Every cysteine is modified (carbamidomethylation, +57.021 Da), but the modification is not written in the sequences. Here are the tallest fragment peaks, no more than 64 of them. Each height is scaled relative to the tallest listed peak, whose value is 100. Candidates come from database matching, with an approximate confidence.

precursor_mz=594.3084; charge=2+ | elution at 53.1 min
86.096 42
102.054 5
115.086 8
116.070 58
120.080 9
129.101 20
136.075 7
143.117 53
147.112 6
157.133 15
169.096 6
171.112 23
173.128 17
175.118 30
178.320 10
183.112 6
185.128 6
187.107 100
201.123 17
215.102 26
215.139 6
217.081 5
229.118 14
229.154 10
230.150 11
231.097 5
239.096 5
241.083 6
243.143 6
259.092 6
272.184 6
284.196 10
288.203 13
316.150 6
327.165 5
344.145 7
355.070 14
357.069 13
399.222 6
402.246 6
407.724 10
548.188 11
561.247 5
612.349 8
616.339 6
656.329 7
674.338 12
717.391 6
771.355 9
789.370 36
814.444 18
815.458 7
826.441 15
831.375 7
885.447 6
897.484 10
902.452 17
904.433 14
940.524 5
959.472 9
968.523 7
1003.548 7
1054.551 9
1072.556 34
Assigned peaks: 86.10 = imm(L/I), 102.05 = imm(E), 116.07 = y1, 143.12 = a2, 171.11 = b2, 229.15 = y2, 284.20 = b3, 831.38 = b8, 904.43 = y8, 959.47 = b9, 1054.55 = b10-H2O, 1072.56 = b10
Best candidate: GLLESEDSKLP
Certainty: high
Modified residues: none
Molecular formula: C51H86N12O20
Calculated monoisotopic mass: 1186.6081 Da
Precursor error: -5.0 ppm
Explained intensity: 30%
Bond coverage: 5 of 10
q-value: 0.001
Neutral mass: 1186.602 Da
Residues the ladder does not order: G1-L2, E4-S8

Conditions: Enzyme used for proteolysis: trypsin. Run on Orbitrap Fusion Lumos.